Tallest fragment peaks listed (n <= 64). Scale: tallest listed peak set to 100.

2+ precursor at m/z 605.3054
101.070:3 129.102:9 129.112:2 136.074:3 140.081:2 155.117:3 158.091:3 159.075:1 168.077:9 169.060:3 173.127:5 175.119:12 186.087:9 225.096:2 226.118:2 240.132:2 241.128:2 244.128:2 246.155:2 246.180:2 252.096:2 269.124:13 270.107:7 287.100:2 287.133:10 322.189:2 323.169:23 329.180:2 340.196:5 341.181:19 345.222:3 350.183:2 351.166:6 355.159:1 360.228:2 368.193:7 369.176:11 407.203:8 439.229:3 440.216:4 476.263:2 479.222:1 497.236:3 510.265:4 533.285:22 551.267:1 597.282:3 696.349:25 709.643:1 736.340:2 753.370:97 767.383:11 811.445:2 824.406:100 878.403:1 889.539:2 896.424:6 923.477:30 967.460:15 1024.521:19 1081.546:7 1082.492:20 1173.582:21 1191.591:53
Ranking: {"QGTVAGYGMVAR": "99%"}
Formula: C51H84N16O16S | Calculated mass: 1208.5972 Da | Error: -0.8 ppm | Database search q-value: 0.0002 | Residues the ladder does not order: none
Fragment matches:
175.12  y1+
246.16  y2+
345.22  y3+
476.26  y4+
533.29  y5+
696.35  y6+
753.37  y7+
824.41  y8+
923.48  y9+
1024.52  y10+
1081.55  y11+
186.09  b2+
287.13  b3+
736.34  y7-NH3+
168.08  b2-H2O+
169.06  b2-NH3+
269.12  b3-H2O+
270.11  b3-NH3+
368.19  b4-H2O+
369.18  b4-NH3+
439.23  b5-H2O+
440.22  b5-NH3+
497.24  b6-NH3+
101.07  a1+
158.09  a2+
159.08  int. GT
329.18  int. GTVA
129.11  imm(R)
136.07  imm(Y)
Looks chimeric with: KDAEAWFTSR, charge 2, m/z 605.80; its peaks: b2+ 244.13, y4+ 510.27, y6+ 767.38, y7+ 896.42, y8+ 967.46, y9+ 1082.49

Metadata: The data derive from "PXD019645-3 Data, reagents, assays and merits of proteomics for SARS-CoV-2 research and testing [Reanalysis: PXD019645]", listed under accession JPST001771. Experimental condition: material: cells. The sample was digested using trypsin. Instrument for these spectra: Orbitrap Fusion Lumos.